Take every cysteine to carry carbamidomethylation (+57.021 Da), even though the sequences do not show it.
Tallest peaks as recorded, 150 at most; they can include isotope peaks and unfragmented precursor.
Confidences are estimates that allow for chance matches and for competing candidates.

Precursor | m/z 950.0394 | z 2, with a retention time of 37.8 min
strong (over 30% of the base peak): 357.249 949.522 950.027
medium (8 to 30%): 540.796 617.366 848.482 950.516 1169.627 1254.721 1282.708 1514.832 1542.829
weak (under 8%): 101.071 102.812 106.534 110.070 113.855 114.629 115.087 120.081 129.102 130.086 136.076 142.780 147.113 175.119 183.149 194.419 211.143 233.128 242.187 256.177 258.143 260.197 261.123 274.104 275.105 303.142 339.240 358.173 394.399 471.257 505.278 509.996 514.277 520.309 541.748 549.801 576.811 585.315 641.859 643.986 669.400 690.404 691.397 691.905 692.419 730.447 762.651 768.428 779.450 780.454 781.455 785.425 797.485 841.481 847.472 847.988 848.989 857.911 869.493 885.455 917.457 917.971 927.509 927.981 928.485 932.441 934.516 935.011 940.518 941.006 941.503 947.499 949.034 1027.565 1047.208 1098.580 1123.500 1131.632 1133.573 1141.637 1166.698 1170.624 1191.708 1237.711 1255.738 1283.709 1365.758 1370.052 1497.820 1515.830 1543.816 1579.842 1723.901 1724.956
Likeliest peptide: RVPLSSQTGTAALPYPLK [confident]
Theoretical neutral mass: 1898.0625 Da | Precursor error: +0.9 ppm | Intensity explained: 45% | Order not shown by the fragments: R1-V2, P3-Q7, G9-T10
Fragment assignments: 101.071 (imm Q), 129.102 (y1-H2O), 130.086 (y1-NH3), 136.076 (imm Y), 147.113 (y1), 183.149 (PL-CO internal), 211.143 (PL internal), 233.128 (PY-CO internal), 242.187 (y2-H2O), 256.177 (b2), 260.197 (y2), 261.123 (PY internal), 339.240 (y3-H2O), 357.249 (y3), 358.173 (PYP internal), 471.257 (LPYP internal), 505.278 (b10-H2O(2+)), 514.277 (b10(2+)), 520.309 (y4), 540.796 (b11-H2O(2+)), 549.801 (b11(2+)), 576.811 (b12-NH3(2+)), 585.315 (b12(2+)), 617.366 (y5), 641.859 (b13(2+)), 730.447 (y6), 768.428 (b7), 869.493 (b8), 1027.565 (b10), 1098.580 (b11), 1131.632 (y11), 1141.637 (a12), 1169.627 (b12), 1170.624 (b12 iso1), 1254.721 (a13), 1282.708 (b13), 1283.709 (b13 iso1), 1514.832 (a15), 1515.830 (a15 iso1), 1542.829 (b15), 1724.956 (y17-H2O)

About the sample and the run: Sample details: run type: standard. Fragmentation method: HCD. The peptides are synthetic standards.